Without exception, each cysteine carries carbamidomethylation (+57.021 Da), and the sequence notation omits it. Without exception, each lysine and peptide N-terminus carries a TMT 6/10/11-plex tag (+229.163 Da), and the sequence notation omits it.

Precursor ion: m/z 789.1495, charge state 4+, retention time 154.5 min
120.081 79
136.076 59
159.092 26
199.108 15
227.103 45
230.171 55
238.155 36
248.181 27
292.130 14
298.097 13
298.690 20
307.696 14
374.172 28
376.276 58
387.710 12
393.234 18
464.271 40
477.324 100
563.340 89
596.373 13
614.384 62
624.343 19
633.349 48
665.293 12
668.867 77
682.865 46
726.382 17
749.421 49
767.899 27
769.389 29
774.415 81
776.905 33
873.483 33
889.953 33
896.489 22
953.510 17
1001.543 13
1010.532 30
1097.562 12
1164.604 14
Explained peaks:
y1 +K: 376.276
y2 +T: 477.324
y3 +H: 614.384
y3^2: 307.696
y4 +C: 774.415
y4^2: 387.710
y5 +V: 873.483
y6 +Q: 1001.543
y7 +Y: 1164.604
y10^2 +PEF: 769.389
b1 +Y: 393.234
b2 +A: 464.271
b3 +V: 563.340
b4 +W: 749.421
b5 +F: 896.489
b6 +G: 953.510
b7 +G: 1010.532
b8 +S: 1097.562
y3-H2O: 596.373
y3-H2O^2: 298.690
int. TP: 199.108
int. PE: 227.103
int. YQ: 292.130
int. CH: 298.097
int. PEF: 374.172
int. PEFYQ: 665.293
Imm-F: 120.081
Imm-Y: 136.076
Imm-W: 159.092
whole tag: 230.171
Peptide: YAVWFGGSM[Oxidation]LASTPEFYQVCHTK
Confidence: very likely
Close rivals: none close
Modifications: oxidation on M9 | Molecular formula: C140[13C]8H215N31[15N]2O39S2 | Calculated mass: 3152.5505 Da | Error: +5.8 ppm | Share of listed intensity explained: 75% | Backbone bonds with an ion: 16 of 22 | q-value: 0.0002 | Order not fixed by the main ion series: M9-T13, P14-F16

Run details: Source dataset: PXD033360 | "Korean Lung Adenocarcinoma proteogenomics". This one is from Homo sapiens. Recorded for this sample: material: lung tissue; clinical group: never-smoker lung adenocarcinoma without EGFR or ALK alteration; extract: tryptic peptides, high-pH reversed-phase fraction, global proteome; fraction: 24. The sample was digested using trypsin. The instrument was Q Exactive, and the fragmentation method was HCD.